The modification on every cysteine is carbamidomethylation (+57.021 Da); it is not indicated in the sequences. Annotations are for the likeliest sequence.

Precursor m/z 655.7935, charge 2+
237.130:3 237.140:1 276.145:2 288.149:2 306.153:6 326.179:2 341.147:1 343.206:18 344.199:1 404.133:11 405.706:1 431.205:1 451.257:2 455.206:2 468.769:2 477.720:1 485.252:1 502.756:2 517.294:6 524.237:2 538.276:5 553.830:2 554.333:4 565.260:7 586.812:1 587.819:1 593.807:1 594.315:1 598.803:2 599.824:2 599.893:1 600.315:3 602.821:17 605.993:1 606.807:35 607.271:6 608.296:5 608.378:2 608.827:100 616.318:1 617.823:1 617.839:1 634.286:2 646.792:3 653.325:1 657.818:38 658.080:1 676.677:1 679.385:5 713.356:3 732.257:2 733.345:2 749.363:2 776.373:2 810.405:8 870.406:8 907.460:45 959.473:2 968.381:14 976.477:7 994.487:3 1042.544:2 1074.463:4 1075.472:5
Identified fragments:
ion	m/z
y(3) +PAR	343.206
y(7)	713.356
y(8) +P	810.405
y(8) 2+	405.706
y(9) +P	907.460
y(10) +S[+79.9663]	1074.463
b(2) +HV	237.130
b(3) +S[+79.9663]	404.133
b(9)	968.381
y(3)-NH3	326.179
y(10)-H3PO4	976.477
y(11)-H3PO4 2+	538.276
b(3)-H3PO4	306.153
b(9)-H3PO4	870.406
prec-H3PO4 2+	606.807
prec-H2O 2+	646.792
PPPSAD internal	565.260
y(10) M+1	1075.472
Candidates:
1) HVS[+79.9663]PPPSADPAR | 99%
Modified residues: phosphorylation on S3; Chemical formula: C53H84N17O20P; Monoisotopic mass: 1309.5816 Da; Precursor mass error: -7.0 ppm; Share of listed intensity explained: 43%; Backbone bonds with an ion: 5 of 11; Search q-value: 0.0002; Protein match: PDZ and LIM domain protein 4 (PDLIM4, P50479); Taxon: Homo sapiens; Neutral mass: 1309.572 Da; Peptide ends: one end was not made by the enzyme; Stretches of unproven order: H1-V2, P6-D9, P10-R12

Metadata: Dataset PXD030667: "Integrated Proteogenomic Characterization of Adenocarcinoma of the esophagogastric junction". organism=Homo sapiens. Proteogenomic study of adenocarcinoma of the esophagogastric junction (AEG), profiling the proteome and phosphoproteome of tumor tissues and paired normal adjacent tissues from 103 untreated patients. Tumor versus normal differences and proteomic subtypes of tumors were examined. Proteins were cut into peptides with trypsin. MS instrument: autoflex.